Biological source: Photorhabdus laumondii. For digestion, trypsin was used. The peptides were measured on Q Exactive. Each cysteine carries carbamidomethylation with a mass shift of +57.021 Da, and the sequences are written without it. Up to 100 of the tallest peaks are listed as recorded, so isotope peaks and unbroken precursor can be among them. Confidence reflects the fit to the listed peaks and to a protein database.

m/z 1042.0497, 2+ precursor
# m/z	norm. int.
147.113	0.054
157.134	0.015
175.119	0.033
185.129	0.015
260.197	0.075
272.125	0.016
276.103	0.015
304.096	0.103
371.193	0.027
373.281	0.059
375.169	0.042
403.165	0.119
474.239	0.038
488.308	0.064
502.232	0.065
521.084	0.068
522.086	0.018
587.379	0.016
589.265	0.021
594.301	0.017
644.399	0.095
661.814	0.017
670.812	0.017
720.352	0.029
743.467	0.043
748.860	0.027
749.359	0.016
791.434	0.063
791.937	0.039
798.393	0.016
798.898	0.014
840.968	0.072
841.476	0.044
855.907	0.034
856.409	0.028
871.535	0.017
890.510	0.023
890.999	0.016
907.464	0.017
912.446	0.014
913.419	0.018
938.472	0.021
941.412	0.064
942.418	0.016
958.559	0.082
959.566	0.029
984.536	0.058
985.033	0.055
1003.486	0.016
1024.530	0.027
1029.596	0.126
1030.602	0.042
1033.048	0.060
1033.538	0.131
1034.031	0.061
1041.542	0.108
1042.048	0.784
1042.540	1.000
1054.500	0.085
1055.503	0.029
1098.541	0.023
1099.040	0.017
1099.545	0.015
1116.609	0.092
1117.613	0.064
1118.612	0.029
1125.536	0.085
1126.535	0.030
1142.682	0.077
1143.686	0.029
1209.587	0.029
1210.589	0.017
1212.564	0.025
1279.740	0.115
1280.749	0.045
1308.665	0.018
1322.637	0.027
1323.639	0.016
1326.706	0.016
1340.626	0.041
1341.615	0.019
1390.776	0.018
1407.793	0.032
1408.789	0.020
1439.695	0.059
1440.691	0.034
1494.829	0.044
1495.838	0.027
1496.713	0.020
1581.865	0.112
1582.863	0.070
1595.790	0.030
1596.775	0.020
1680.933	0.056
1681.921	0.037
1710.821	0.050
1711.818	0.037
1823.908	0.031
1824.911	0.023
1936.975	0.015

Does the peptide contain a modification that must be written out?
Affirmative: deamidation on N1.

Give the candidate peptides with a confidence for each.
N[+0.9840]GMVVSSQHLASQVGVDILK - 0.99

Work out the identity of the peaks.
mz,ion
147.113,y1
157.134,int(LA-CO)
185.129,int(LA)
260.197,y2
272.125,int(GVD)
276.103,a3
304.096,b3
371.193,int(VGVD)
373.281,y3
375.169,a4
403.165,b4
474.239,a5
488.308,y4
502.232,b5
587.379,y5
589.265,b6
644.399,y6
661.814,b13-H2O++
670.812,b13++
720.352,b14++
743.467,y7
748.860,b15++
749.359,b15++ isotope
791.434,y15++
791.937,y15++ isotope
798.393,b16++
798.898,b16++ isotope
840.968,y16++
841.476,y16++ isotope
855.907,b17++
856.409,b17++ isotope
871.535,y8
890.510,y17++
890.999,y17++ isotope
912.446,b18++
913.419,a9
941.412,b9
942.418,b9 isotope
958.559,y9
959.566,y9 isotope
984.536,y19++
985.033,y19++ isotope
1029.596,y10
1030.602,y10 isotope
1033.048,p-H2O++
1033.538,p-NH3++
1034.031,p-NH3++ isotope
1042.048,p++
1042.540,p++ isotope
1054.500,b10
1055.503,b10 isotope
1125.536,b11
1126.535,b11 isotope
1142.682,y11
1143.686,y11 isotope
1212.564,b12
1279.740,y12
1280.749,y12 isotope
1340.626,b13
1341.615,b13 isotope
1390.776,y13-NH3
1407.793,y13
1408.789,y13 isotope
1439.695,b14
1440.691,b14 isotope
1494.829,y14
1495.838,y14 isotope
1496.713,b15
1581.865,y15
1582.863,y15 isotope
1595.790,b16
1596.775,b16 isotope
1680.933,y16
1681.921,y16 isotope
1710.821,b17
1711.818,b17 isotope
1823.908,b18
1824.911,b18 isotope
1936.975,b19